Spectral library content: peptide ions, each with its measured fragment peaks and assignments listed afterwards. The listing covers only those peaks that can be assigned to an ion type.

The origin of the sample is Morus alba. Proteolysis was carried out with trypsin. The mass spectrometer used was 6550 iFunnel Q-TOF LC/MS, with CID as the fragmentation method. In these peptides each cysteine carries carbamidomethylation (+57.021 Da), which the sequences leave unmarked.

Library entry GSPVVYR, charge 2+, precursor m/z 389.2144
[70.064,4.4%] [imm P]
[117.065,6.5%] [a2+]
[145.060,11.9%] [b2+]
[175.120,4.6%] [y1+]
[224.101,1.6%] [b3-H2O+]
[317.188,100.0%] [y5++]
[338.183,2.3%] [y2+]
[380.206,7.9%] [precursor-H2O++]
[437.255,8.4%] [y3+]
[536.316,8.0%] [y4+]
[633.373,14.3%] [y5+]
P(correct): 90%

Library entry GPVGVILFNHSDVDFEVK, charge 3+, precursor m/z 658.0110
[70.065,36.5%] [imm P]
[72.081,44.8%] [imm V]
[86.096,21.6%] [imm L/I]
[102.054,9.1%] [imm E]
[120.080,10.4%] [imm F]
[127.086,52.4%] [a2+]
[129.100,13.7%] [y1-H2O+]
[130.084,11.6%] [y1-NH3+]
[147.112,7.3%] [y1+]
[155.082,100.0%] [b2+]
[213.158,8.2%] [internal-VI]
[226.153,24.3%] [a3+]
[246.179,19.3%] [y2+]
[254.148,22.5%] [b3+]
[283.176,7.6%] [a4+]
[311.167,9.7%] [b4+]
[410.239,11.5%] [b5+]
[522.289,8.1%] [y4+]
[652.335,8.9%] [precursor-NH3+++]
[668.806,14.3%] [y11++]
[781.894,24.3%] [y13++]
[782.396,26.7%] [y13++ 13C]
[859.938,41.6%] [y15++]
[860.445,61.8%] [y15++ 13C]
P(correct): 99%

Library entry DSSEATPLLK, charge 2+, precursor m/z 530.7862
[147.111,100.0%] [y1+]
[175.071,74.0%] [a2+]
[203.064,93.4%] [b2+]
[260.195,30.7%] [y2+]
[272.089,83.8%] [b3-H2O+]
[290.100,21.4%] [b3+]
[419.145,24.7%] [b4+]
[470.333,64.0%] [y4+]
[522.272,67.3%] [precursor-NH3++]
[571.388,60.6%] [y5+]
[642.412,49.7%] [y6+]
[771.458,32.2%] [y7+]
[783.347,19.9%] [b8-H2O+]
[858.489,18.7%] [y8+]
P(correct): 90%